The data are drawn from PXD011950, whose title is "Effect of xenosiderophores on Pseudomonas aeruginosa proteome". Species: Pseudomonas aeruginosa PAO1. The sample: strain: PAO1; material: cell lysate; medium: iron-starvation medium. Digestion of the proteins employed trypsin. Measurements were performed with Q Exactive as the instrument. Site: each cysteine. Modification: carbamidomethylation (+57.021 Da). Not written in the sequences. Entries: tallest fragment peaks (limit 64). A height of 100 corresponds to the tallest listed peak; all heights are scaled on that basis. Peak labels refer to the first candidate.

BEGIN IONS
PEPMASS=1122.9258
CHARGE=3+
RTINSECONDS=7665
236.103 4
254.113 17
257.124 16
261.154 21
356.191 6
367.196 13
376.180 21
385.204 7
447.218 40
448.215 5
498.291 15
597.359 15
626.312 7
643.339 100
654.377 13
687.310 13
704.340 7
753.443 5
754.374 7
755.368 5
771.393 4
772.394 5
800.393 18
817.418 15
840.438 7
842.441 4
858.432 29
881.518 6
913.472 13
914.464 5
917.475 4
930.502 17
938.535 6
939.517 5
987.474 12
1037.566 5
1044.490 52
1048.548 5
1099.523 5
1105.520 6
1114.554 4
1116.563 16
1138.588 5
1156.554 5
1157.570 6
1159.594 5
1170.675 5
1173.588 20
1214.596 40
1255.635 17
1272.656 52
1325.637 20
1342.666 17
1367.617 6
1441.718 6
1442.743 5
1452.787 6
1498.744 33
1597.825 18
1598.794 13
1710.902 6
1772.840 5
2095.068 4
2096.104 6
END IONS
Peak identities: y2 +NK 261.15, y3 +D 376.18, y4 +A 447.22, y6 +PV 643.34, y7 +Q 771.39, y8 +S 858.43, y9 +E 987.47, y10 +G 1044.49, y11 +L 1157.57, y12 +G 1214.60, y13 +Q 1342.67, y14 +V 1441.72, y15 +G 1498.74, y16 +V 1597.83, y17 +I 1710.90, y21 2095.07, b3 +ANA 257.12, b4 +V 356.19, b7 +ANY 704.34, b8 +L 817.42, b9 +I 930.50, b11 +DA 1116.56, b12 +G 1173.59, b13 +V 1272.66, y6-NH3 626.31, y7-NH3 754.37, y13-NH3 1325.64, b7-NH3 687.31, b8-NH3 800.39, b9-NH3 913.47, b11-NH3 1099.52, b12-NH3 1156.55, b13-NH3 1255.64, internal-PSSI 385.20, internal-VANY 448.22, internal-PSSII 498.29, internal-PSSIIV 597.36
First choice: ANAVANYLIDAGVPSSIIVGVQGLGESQPVADNK
Estimated probability: 0.99
Molecular formula: C147H240N40O50
Precursor mass error: +2.6 ppm
Protein: Probable outer membrane protein (PA1041, Q9I4T3)
Position in protein: 159-192
Species: Pseudomonas aeruginosa
Observed mass: 3365.756 Da